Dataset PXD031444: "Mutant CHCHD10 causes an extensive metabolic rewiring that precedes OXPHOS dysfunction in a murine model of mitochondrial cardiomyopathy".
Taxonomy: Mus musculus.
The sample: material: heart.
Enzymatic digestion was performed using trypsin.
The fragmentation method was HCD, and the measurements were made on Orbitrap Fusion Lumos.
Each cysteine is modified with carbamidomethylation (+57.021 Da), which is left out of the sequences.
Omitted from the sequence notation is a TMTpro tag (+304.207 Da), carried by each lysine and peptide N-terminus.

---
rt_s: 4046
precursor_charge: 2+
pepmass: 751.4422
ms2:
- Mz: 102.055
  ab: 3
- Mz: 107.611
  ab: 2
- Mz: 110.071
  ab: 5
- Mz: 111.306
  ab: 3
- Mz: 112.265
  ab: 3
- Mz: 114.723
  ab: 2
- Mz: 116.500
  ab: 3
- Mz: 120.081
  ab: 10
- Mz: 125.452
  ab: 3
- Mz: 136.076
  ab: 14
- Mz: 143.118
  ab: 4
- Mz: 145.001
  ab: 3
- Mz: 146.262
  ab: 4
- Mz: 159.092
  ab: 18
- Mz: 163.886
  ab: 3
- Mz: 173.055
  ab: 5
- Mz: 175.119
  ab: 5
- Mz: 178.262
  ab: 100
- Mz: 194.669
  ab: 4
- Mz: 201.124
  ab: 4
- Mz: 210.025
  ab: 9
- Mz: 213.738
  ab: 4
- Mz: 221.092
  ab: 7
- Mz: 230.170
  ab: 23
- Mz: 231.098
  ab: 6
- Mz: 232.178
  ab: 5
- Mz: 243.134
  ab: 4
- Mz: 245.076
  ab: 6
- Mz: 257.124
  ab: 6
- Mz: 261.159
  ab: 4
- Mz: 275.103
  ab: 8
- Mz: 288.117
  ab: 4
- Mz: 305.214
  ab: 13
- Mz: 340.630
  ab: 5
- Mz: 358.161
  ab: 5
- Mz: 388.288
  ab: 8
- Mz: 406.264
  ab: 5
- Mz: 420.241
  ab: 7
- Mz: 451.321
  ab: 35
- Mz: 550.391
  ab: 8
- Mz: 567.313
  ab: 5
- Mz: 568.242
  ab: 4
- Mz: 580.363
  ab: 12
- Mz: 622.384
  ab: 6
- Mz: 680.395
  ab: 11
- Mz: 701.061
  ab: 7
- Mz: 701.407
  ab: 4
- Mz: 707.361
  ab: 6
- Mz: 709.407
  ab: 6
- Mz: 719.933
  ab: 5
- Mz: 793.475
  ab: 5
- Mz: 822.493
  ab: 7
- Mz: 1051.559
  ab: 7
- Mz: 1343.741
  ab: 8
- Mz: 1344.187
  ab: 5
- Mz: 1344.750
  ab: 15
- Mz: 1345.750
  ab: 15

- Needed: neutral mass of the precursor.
  Subtract 1.00728 from the m/z and multiply the result by 2: 1500.870 Da.

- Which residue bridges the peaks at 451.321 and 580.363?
  A residue mass of 129.043, that of glutamate (E), matches the observed gap of 129.042.

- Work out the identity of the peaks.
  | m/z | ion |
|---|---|
| 451.321 | y1 |
| 580.363 | y2 |
| 709.407 | y3 |
| 822.493 | y4 |
| 420.241 | b1 |
| 567.313 | b2 |
| 680.395 | b3 |
| 793.475 | b4 |
| 1051.559 | b6 |
| 102.055 | imm E |
| 120.081 | imm F |
| 305.214 | cleaved tag |

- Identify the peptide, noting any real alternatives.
  DFLLEEK (98%)

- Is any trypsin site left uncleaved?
  No missed sites.

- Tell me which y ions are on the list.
  y1, y2, y3 and y4.

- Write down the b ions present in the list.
  b1, b2, b3, b4 and b6.